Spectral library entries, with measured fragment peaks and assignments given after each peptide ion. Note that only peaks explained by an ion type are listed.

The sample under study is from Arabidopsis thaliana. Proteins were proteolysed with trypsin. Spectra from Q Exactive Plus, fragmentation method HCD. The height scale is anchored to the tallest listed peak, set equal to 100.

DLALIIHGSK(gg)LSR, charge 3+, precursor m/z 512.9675
<peaks>
m_z 110.071 y 13 ion immonium H
m_z 157.133 y 6 ion int LA-CO
m_z 158.092 y 1 ion y1-NH3
m_z 175.118 y 7 ion y1
m_z 185.128 y 10 ion int LA
m_z 195.087 y 1 ion int HG
m_z 199.180 y 9 ion int LI-CO
m_z 201.123 y 100 ion a2
m_z 223.154 y 2 ion int IH-CO
m_z 227.174 y 6 ion int LI
m_z 229.117 y 35 ion b2
m_z 251.150 y 5 ion int IH
m_z 262.150 y 2 ion y2
m_z 298.211 y 13 ion int LAL
m_z 300.154 y 13 ion b3
m_z 364.234 y 2 ion int IIH
m_z 375.235 y 2 ion y3
m_z 411.296 y 2 ion int LALI
m_z 413.240 y 2 ion b4
m_z 440.742 y 2 ion y7-H2O^2
m_z 441.236 y 1 ion y7-NH3^2
m_z 449.745 y 40 ion y7^2
m_z 477.320 y 1 ion int LIIH
m_z 506.287 y 21 ion y8^2
m_z 562.828 y 17 ion y9^2
m_z 617.374 y 1 ion y4
m_z 619.370 y 24 ion y10^2
m_z 654.889 y 47 ion y11^2
m_z 704.405 y 4 ion y5
m_z 761.424 y 27 ion y6
m_z 898.482 y 24 ion y7
m_z 1011.566 y 7 ion y8
m_z 1124.651 y 2 ion y9
</peaks>
Assignment confidence: confident

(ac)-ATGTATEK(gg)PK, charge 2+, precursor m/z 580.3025
<peaks>
m_z 102.055 y 13 ion immonium E
m_z 129.102 y 51 ion y1-H2O
m_z 131.082 y 16 ion int TG-CO
m_z 147.113 y 23 ion y1
m_z 159.076 y 22 ion int TG
m_z 173.093 y 14 ion int TA
m_z 215.102 y 17 ion b2
m_z 244.165 y 37 ion y2
m_z 254.113 y 48 ion b3-H2O
m_z 272.124 y 26 ion b3
m_z 355.160 y 26 ion b4-H2O
m_z 426.197 y 25 ion b5-H2O
m_z 435.741 y 24 ion y7-H2O^2
m_z 464.247 y 20 ion y8-H2O^2
m_z 486.303 y 32 ion y3
m_z 514.773 y 51 ion y9-H2O^2
m_z 571.297 y 41 ion p-H2O^2
m_z 571.794 y 50 ion p-NH3^2
m_z 615.344 y 33 ion y4
m_z 716.391 y 100 ion y5
m_z 787.428 y 88 ion y6
m_z 888.477 y 41 ion y7
m_z 927.492 y 23 ion y8-H2O
m_z 945.509 y 40 ion y8
</peaks>
Assignment confidence: confident